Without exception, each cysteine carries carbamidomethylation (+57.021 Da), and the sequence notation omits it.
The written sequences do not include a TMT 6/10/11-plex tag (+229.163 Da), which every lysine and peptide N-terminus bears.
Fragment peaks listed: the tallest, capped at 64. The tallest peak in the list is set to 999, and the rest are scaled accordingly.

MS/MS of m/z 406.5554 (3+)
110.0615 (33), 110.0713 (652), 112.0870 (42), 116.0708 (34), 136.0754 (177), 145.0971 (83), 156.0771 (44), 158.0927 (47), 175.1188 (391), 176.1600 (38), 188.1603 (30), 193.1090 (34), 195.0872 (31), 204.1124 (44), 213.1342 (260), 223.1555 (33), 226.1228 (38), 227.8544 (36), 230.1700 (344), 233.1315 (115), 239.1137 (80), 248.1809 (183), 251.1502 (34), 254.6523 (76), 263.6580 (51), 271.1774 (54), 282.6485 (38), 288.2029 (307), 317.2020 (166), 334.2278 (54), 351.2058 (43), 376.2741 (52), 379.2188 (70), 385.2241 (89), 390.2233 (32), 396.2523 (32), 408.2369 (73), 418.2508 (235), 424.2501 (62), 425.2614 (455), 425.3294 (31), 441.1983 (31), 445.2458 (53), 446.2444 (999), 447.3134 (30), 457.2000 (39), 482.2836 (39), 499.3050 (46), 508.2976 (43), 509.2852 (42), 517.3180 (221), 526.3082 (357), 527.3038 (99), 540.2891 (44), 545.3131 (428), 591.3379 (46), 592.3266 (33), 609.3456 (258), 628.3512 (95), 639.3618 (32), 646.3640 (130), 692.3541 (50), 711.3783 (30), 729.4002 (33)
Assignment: SQ(deam)VM(ox)THLR
Chance of being right: 99%
Competing matches: none in contention
Mods: deamidation on Q2 and oxidation on M4
Elemental formula: C48[13C]4H89N14[15N]O16S
Share of listed intensity explained: 76%
Bond coverage: 7 of 7
From protein: Amyloid-beta precursor protein (APP, P05067)
Location: 528-535
Neutral mass: 1216.644 Da
Order not shown by the fragments: none
Matched peaks:
m/z 110.07: imm(H)
m/z 112.09: imm(R-NH3)
m/z 158.09: y1-NH3
m/z 175.12: y1
m/z 213.13: y3^2
m/z 223.16: HL-CO internal
m/z 230.17: whole tag
m/z 239.11: TH internal
m/z 251.15: HL internal
m/z 254.65: y4-H2O^2
m/z 263.66: y4^2
m/z 271.18: y2-NH3
m/z 288.20: y2
m/z 317.20: b1
m/z 385.22: precursor-CH4SO^3
m/z 408.24: y3-NH3
m/z 418.25: a2
m/z 425.26: y3
m/z 446.24: b2
m/z 508.30: y4-H2O
m/z 509.29: y4-NH3
m/z 517.32: a3
m/z 526.31: y4
m/z 527.30: b3-H2O
m/z 545.31: b3
m/z 609.35: y5-CH4SO
m/z 628.35: b4-CH4SO
m/z 692.35: b4
m/z 729.40: b5-CH4SO

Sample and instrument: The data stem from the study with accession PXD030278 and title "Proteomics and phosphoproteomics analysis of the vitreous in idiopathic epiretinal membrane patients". Sample: Homo sapiens. Experimental condition: material: vitreous humor. Proteolysis: trypsin. Instrument: Orbitrap Exploris 480; fragmentation: HCD.